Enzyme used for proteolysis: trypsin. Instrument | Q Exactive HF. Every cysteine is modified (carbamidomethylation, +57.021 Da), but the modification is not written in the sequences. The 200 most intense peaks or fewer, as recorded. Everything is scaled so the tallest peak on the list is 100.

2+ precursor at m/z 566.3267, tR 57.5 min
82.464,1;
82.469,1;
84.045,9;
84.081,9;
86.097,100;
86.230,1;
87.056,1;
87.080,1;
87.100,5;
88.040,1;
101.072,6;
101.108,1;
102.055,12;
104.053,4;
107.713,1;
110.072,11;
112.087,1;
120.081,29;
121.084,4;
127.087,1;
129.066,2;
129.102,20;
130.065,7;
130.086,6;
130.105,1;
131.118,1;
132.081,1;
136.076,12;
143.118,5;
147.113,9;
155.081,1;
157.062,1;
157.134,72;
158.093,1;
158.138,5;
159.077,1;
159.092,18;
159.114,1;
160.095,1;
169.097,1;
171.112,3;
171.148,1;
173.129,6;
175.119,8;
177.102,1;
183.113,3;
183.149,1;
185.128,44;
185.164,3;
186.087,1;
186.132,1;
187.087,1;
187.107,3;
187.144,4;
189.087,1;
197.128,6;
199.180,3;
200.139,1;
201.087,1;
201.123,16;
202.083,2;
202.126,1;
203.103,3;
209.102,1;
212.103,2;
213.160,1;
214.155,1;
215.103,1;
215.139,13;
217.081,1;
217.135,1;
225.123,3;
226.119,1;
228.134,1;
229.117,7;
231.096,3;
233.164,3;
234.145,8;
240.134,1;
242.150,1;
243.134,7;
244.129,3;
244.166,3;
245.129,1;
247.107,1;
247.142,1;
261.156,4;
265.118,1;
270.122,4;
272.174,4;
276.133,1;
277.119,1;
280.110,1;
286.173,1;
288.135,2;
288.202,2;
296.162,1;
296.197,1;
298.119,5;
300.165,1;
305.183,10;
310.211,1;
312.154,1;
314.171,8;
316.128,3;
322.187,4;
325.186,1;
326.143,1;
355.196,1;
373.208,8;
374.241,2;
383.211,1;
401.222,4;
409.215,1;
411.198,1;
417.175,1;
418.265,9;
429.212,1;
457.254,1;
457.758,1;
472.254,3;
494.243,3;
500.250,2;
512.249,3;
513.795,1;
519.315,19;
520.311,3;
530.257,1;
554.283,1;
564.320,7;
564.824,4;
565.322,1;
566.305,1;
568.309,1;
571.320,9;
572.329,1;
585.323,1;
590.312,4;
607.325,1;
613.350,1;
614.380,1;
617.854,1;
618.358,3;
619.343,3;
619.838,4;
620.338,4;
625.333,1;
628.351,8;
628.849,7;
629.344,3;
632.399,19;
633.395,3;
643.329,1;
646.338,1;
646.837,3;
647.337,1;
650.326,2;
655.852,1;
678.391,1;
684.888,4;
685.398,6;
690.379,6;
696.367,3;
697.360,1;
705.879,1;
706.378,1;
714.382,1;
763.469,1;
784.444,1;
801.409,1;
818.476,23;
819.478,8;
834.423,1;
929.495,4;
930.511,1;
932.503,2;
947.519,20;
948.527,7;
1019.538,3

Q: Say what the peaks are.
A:
- y1 +K, 147.113
- y2 +S, 234.145
- y3 +A, 305.183
- y4 +L, 418.265
- y5 +T, 519.315
- y6 +L, 632.399
- y7 +W, 818.476
- y8 +E, 947.519
- b2 +AL, 185.128
- b3 +E, 314.171
- b4 +W, 500.250
- b6 +LT, 714.382
- y1-18, 129.102
- y1-17, 130.086
- b3-18, 296.162
- b6-18, 696.367
- a2, 157.134
- a3, 286.173
- a4, 472.254
- int(AS), 159.077
- int(LT-28), 187.144
- int(LT-18), 197.128
- int(LT), 215.139
- int(LE-18), 225.123
- int(LE), 243.134
- int(EW-28), 288.135
- int(EW-18), 298.119
- int(EW), 316.128
- int(TLAS), 373.208
- int(LEW), 429.212
- E-18 immonium, 84.045
- K-17 immonium, 84.081
- L/I immonium, 86.097
- K immonium, 101.108
- E immonium, 102.055
- W immonium, 159.092
- y1-18 iso1, 130.105
- a2 iso1, 158.138
- W immonium iso1, 160.095
- b2 iso1, 186.132
- y7 iso1, 819.478
- y8 iso1, 948.527

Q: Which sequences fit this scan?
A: ALEWLTLASK (99%)

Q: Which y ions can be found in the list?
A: y1, y2, y3, y4, y5, y6, y7 and y8.

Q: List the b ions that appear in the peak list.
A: b2, b3, b4 and b6.